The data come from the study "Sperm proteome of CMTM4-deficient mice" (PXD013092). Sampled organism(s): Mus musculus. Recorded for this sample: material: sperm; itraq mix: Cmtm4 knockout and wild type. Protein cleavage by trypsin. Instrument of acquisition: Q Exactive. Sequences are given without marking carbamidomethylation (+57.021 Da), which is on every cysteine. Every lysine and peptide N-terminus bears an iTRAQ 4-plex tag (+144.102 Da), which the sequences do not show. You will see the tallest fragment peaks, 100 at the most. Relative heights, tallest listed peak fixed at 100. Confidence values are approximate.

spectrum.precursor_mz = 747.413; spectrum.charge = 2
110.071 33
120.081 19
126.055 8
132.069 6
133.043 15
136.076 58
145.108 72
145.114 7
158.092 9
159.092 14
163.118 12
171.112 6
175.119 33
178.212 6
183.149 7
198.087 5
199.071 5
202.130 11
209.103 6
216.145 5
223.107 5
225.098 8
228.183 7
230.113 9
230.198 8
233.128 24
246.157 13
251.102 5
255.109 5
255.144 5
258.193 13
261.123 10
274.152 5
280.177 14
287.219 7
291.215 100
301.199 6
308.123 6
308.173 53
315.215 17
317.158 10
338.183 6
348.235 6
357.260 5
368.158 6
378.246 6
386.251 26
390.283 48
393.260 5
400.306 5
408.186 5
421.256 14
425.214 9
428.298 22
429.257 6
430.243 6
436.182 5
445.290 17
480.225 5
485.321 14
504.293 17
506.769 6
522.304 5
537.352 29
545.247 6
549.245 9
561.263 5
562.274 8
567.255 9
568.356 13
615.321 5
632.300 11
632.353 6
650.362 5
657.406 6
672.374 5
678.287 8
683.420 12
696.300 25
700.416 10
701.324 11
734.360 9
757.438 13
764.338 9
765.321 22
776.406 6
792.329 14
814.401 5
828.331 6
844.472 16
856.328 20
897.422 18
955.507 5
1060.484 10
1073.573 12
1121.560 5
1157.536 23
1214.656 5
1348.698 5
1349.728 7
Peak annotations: Imm-F (120.081); Imm-Y (136.076); intact tag (145.108); a1+ (280.177); y1+ (291.215); SGY internal (308.123); b1+ (308.173); GYF internal (368.158); y2+ (390.283); a2+ (393.260); b2+ (421.256); QSGY internal (436.182); b3-H2O+ (504.293); b3+ (522.304); y3+ (537.352); b4-H2O+ (632.353); b4+ (650.362); y4+ (700.416); y5+ (757.438); b6-H2O+ (776.406); y6+ (844.472); y7-NH3+ (955.507); y8+ (1073.573)
Candidates, best first:
- YITQSGYFVK	0.99
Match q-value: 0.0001
Residues the ladder does not order: none